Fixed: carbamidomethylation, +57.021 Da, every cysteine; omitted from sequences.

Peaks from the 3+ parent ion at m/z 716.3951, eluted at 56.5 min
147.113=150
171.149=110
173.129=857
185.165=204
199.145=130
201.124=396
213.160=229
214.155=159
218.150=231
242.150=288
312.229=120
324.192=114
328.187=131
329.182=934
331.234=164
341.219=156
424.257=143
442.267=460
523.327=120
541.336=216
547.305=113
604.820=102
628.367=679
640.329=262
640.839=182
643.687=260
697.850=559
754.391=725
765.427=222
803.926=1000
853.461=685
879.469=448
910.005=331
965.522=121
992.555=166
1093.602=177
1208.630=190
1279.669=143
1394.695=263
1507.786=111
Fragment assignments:
ion	m/z
y(1)	147.113
y(2)	218.150
y(3)	331.234
y(6)	628.367
y(7)	765.427
y(8)	879.469
y(9)	992.555
y(10)	1093.602
y(10)++	547.305
y(11)	1208.630
y(11)++	604.820
y(12)	1279.669
y(13)	1394.695
y(13)++	697.850
y(14)	1507.786
y(14)++	754.391
y(15)++	803.926
y(16)++	853.461
y(17)++	910.005
b(2)	201.124
b(3)	329.182
b(4)	442.267
b(5)	541.336
b(18)++	965.522
b(4)-H2O	424.257
b(5)-H2O	523.327
a(2)	173.129
VV-CO internal	171.149
LV-CO internal	185.165
VV internal	199.145
LV internal	213.160
LQ-CO internal	214.155
LQ internal	242.150
LVV internal	312.229
VLD internal	328.187
QLV internal	341.219
Best hit: SLQLVVLDADTINHPAQ[Deamidated]LAK (prob. 99%)
Modifications: deamidation on Q17; Theoretical neutral mass: 2146.1634 Da; Bonds covered: 16 of 19; Protein: Voltage-dependent L-type calcium channel subunit beta-3 (CACNB3, P54284); Position in protein: 263-282; Order not fixed by the main ion series: S1-L2, P15-Q17

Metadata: The sample comes from Homo sapiens. Digestion was done with trypsin. Fragmentation used: HCD.